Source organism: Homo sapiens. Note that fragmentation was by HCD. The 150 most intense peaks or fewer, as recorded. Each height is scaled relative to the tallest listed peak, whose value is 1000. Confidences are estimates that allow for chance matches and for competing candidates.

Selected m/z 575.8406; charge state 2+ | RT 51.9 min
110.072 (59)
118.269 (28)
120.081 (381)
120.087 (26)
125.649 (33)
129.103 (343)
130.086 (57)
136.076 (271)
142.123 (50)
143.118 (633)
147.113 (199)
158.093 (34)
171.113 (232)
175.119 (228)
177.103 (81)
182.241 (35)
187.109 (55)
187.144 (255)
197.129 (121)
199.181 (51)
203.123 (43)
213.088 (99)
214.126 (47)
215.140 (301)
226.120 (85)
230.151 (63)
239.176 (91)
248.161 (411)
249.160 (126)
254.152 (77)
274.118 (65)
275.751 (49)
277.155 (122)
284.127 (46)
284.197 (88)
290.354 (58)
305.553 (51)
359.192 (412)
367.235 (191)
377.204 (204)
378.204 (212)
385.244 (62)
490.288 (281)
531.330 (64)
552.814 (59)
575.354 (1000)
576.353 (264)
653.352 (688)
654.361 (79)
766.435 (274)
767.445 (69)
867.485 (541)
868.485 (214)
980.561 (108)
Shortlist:
  GLITLYIETK: high, 99%
Theoretical neutral mass: 1149.6645 Da | Intensity explained: 67% | Cleavages seen: 8 of 9 | Order not shown by the fragments: G1-L2
Peak assignments:
- y1, 147.113
- y2, 248.161
- y3, 377.204
- y4, 490.288
- y5, 653.352
- y6, 766.435
- y7, 867.485
- y8, 980.561
- b2, 171.113
- b3, 284.197
- b4, 385.244
- y1-H2O, 129.103
- y1-NH3, 130.086
- y2-H2O, 230.151
- y3-H2O, 359.192
- b4-H2O, 367.235
- a2, 143.118
- int(IT-CO), 187.144
- int(IT-H2O), 197.129
- int(IT), 215.140
- int(LY-CO), 249.160
- int(LY), 277.155
- int(TLY), 378.204
- immonium Y, 136.076
- y5 M+1, 654.361
- y6 M+1, 767.445
- y7 M+1, 868.485